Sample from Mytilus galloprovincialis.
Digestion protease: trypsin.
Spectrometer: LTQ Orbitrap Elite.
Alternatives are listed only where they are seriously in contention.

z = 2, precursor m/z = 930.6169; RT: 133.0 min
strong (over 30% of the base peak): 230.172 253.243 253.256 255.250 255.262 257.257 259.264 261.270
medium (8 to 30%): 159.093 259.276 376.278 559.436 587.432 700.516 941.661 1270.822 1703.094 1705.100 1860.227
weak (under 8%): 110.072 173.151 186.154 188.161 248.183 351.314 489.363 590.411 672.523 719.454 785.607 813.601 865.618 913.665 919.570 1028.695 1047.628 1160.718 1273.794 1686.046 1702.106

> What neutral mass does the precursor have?
The value is 1859.219 Da, the product of (m/z − 1.00728) and 2.

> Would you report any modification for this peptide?
Yes. Modification entry: a TMT 6/10/11-plex tag on the N-terminus, a TMT 6/10/11-plex tag on K1 and a TMT 6/10/11-plex tag on K10.

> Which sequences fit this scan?
[+229.1629]-K[+229.1629]ILQSLETLK[+229.1629]
Probability: 99%

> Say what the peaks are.
230.172 is cleaved tag | 587.432 is b1 | 1860.227 is prec | 376.278 is y1 | 700.516 is b2 | 1270.822 is b7 | 559.436 is a1 | 941.661 is b4 | 813.601 is b3 | 590.411 is y3 | 1028.695 is b5 | 672.523 is a2 | 719.454 is y4 | 489.363 is y2 | 919.570 is y6 | 1047.628 is y7 | 785.607 is a3 | 913.665 is a4 | 1160.718 is y8 | 1273.794 is y9

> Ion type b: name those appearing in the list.
b1, b2, b3, b4, b5 and b7.

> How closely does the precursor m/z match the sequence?
Computed m/z 930.6105, giving +6.9 ppm error.